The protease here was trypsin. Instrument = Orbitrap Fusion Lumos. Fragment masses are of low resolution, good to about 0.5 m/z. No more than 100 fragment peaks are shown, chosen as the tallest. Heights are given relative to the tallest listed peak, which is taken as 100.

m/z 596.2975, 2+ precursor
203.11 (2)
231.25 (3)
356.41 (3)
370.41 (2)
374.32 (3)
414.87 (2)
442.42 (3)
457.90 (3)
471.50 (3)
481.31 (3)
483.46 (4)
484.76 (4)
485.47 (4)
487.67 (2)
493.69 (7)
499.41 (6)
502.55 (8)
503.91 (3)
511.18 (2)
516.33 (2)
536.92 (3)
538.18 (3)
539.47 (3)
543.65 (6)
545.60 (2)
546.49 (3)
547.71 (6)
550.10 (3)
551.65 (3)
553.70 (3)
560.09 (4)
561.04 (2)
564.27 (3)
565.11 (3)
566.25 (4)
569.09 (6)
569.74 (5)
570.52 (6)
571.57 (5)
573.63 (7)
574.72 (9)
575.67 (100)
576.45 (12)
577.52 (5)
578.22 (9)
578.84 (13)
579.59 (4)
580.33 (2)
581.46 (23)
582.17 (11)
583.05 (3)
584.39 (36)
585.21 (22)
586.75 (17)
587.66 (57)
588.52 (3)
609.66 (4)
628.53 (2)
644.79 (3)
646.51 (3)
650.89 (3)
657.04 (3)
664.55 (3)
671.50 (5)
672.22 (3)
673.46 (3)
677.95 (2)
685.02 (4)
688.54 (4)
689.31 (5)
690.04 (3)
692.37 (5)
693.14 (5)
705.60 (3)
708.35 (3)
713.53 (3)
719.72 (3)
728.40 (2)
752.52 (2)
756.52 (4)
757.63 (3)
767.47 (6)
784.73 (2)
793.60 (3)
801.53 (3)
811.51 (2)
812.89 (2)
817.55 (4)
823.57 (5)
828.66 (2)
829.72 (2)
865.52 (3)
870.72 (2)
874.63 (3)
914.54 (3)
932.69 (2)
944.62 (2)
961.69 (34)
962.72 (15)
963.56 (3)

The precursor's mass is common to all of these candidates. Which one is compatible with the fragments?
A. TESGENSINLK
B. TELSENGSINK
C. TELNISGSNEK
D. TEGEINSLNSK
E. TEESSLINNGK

(A)
Ion matches (b and y): 13 for A, 6 for B, 6 for C, 4 for D and 5 for E.

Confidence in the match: 99%
What each peak is:
203.11  a2+
374.32  y3+
587.66  precursor-H2O++
961.69  y9+
962.72  y9+ 13C